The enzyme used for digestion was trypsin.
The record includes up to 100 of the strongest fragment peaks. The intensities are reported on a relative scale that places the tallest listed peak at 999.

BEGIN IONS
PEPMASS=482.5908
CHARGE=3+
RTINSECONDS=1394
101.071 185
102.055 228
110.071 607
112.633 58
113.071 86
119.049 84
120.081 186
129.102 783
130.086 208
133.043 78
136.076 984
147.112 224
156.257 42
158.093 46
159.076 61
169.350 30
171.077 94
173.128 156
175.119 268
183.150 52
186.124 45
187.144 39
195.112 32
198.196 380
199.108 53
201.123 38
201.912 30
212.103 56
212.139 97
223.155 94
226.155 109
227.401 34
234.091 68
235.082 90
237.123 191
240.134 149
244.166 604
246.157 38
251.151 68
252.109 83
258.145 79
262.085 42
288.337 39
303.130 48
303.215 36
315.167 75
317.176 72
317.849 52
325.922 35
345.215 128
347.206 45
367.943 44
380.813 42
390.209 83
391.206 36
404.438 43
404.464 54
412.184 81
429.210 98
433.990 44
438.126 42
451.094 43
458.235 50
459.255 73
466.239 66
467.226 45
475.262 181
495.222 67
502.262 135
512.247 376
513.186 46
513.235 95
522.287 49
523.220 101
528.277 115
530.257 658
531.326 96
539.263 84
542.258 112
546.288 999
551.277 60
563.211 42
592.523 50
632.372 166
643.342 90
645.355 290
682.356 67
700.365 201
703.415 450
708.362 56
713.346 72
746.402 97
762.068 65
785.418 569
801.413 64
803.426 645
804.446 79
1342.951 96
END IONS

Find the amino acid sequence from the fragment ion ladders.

The precursor m/z of 482.5908 at charge 3+ translates to a neutral mass of 1444.751 Da.

y series, C-terminal residue first, counted from water plus a proton (19.018):
y1 147.112: +128.094 = K
y2 244.166: +97.054 = P
y3 345.215: +101.049 = T
y4 459.255: +114.040 = N
y5 546.288: +87.033 = S
y6 645.355: +99.067 = V
y7 746.402: +101.047 = T
y8 803.426: +57.024 = G
Interval from the last y ion to the full peptide (MH+): 642.33 = a gap, left open

The b series is read from the N-terminus and starts from a proton (1.007):
b2 186.124: +185.117 = possibly G + K (order not shown)
b3 315.167: +129.043 = E
b4 429.210: +114.043 = N
b5 530.257: +101.047 = T
b6 643.342: +113.085 = L/I
b7 700.365: +57.023 = G
b8 801.413: +101.048 = T

Combined: [185.117]ENTLGTVSNTPK. These steps give only the mass of each gap. L stands for leucine or isoleucine, which have the same mass.

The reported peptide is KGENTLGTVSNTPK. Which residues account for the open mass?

185.117: KG, 185.116 by calculation
The peptide's calculated mass is 1444.752 Da.

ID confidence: near certain, 99%
Labelled peaks:
| m/z | ion |
|---|---|
| 102.055 | Imm-E |
| 129.102 | y1-H2O |
| 130.086 | y1-NH3 |
| 147.112 | y1 |
| 159.076 | int GT |
| 173.128 | int TV-CO |
| 186.124 | b2 |
| 199.108 | int TP |
| 201.123 | int TV |
| 226.155 | y2-H2O |
| 240.134 | int GTV-H2O |
| 244.166 | y2 |
| 258.145 | int GTV |
| 303.130 | int SNT |
| 315.167 | b3 |
| 345.215 | y3 |
| 412.184 | b4-NH3 |
| 429.210 | b4 |
| 459.255 | y4 |
| 502.262 | a5 |
| 512.247 | b5-H2O |
| 513.235 | b5-NH3 |
| 528.277 | y5-H2O |
| 530.257 | b5 |
| 546.288 | y5 |
| 551.277 | b11++ |
| 643.342 | b6 |
| 645.355 | y6 |
| 682.356 | b7-H2O |
| 700.365 | b7 |
| 746.402 | y7 |
| 785.418 | y8-H2O |
| 801.413 | b8 |
| 803.426 | y8 |